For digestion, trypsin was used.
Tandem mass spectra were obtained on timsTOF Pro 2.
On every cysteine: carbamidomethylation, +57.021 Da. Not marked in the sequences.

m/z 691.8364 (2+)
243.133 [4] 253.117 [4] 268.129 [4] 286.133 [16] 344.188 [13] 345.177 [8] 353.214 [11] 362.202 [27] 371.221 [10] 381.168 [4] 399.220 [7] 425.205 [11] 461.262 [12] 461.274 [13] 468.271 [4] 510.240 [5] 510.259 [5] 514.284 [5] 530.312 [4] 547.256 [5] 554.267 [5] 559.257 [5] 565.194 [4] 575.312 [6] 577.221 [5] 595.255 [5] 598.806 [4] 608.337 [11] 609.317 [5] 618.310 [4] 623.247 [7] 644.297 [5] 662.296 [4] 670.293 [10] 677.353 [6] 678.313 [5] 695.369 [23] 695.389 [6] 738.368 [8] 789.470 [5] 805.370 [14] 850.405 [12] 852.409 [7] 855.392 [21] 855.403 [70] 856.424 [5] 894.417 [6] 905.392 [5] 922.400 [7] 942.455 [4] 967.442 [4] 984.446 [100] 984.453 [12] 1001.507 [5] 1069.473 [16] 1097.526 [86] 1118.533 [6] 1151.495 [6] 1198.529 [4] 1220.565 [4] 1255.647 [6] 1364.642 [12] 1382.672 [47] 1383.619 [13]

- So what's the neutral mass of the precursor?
  1381.658 Da = 2 × (m/z − 1.00728).

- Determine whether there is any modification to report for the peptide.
  The answer is no.

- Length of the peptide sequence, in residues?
  It has 12 residues.

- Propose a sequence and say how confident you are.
  EGVIECSFVQSK (99%)

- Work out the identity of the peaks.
  984.446 (y8+), 1097.526 (y9+), 855.403 (y7+), 362.202 (y3+), 695.369 (y6+), 344.188 (y3-H2O+), 461.274 (y4+), 608.337 (y5+), 670.293 (b6-H2O+), 345.177 (y3-NH3+), 399.220 (b4+), 922.400 (b8+), 677.353 (y6-H2O+), 510.259 (b5-H2O+), 243.133 (int. IE), 268.129 (b3-H2O+), 618.310 (y11-H2O++), 598.806 (y10++)

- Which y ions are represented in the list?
  y3, y4, y5, y6, y7, y8, y9 and y10.

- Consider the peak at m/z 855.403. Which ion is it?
  mz=855.403; ion=y7+; description=the last 7 residues (CSFVQSK), charge 1+

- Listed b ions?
  b4 and b8.